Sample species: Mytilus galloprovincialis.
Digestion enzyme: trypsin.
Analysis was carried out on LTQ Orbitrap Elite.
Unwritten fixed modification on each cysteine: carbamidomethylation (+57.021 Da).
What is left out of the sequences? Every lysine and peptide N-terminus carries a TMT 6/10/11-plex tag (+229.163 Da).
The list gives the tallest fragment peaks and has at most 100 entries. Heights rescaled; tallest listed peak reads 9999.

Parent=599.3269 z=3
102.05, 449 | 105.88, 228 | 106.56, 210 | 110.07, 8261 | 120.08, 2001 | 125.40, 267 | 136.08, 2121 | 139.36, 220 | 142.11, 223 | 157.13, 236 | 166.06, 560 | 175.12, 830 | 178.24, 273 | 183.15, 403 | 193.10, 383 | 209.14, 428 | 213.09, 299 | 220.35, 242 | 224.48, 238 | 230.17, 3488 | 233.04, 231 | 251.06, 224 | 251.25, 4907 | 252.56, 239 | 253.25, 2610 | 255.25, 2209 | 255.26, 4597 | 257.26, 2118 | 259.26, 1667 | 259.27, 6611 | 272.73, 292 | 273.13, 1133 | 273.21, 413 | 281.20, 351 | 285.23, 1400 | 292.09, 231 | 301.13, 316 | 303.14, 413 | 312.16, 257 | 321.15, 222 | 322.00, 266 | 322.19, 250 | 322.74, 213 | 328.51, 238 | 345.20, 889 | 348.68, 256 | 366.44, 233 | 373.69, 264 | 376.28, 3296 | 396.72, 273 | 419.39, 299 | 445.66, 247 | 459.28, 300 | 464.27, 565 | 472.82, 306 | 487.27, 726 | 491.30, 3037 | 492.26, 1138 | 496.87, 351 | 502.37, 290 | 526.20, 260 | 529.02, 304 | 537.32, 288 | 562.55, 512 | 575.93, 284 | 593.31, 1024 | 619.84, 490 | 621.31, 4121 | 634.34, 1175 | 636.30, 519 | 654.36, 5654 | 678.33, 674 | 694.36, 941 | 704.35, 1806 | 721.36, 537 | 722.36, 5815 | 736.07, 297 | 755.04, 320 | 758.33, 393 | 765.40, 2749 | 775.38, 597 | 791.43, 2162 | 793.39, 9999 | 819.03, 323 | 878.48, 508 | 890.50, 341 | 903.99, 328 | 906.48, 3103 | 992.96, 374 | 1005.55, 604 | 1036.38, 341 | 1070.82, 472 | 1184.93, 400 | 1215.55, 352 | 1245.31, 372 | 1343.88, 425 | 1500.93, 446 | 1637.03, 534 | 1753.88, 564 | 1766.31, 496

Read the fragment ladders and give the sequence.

The precursor's neutral mass is 1794.959 Da, given m/z 599.3269 and charge 3+.

y series, read from the C-terminus, starting from water plus a proton (19.018):
y1 376.28: +357.26 = K(+229.16)
y2 491.30: +115.02 = D
y3 654.36: +163.06 = Y
y4 791.43: +137.07 = H
y5 890.50: +99.07 = V
Gap from the last y ion to MH+: 905.47 = unidentified residues

Beginning at a proton (1.007), read the b ions from the N-terminus:
b1 345.20: +344.19 = D with the terminal +229.16
b2 492.26: +147.06 = F
b3 621.31: +129.05 = E
b4 722.36: +101.05 = T
b5 793.39: +71.03 = A
b6 906.48: +113.09 = L/I
b7 1005.55: +99.07 = V

The matched peptide is DFETAIVHYDK, calculated mass 1794.956 Da. These steps cannot tell L from I.

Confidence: 99%
Peak assignments:
  102.05 imm. E
  110.07 imm. H
  120.08 imm. F
  136.08 imm. Y
  230.17 intact tag
  273.13 int(HY-CO)
  301.13 int(HY)
  345.20 b1
  376.28 y1
  464.27 a2
  491.30 y2
  492.26 b2
  621.31 b3
  654.36 y3
  694.36 a4
  704.35 b4-H2O
  722.36 b4
  765.40 a5
  775.38 b5-H2O
  791.43 y4
  793.39 b5
  878.48 a6
  890.50 y5
  906.48 b6
  1005.55 b7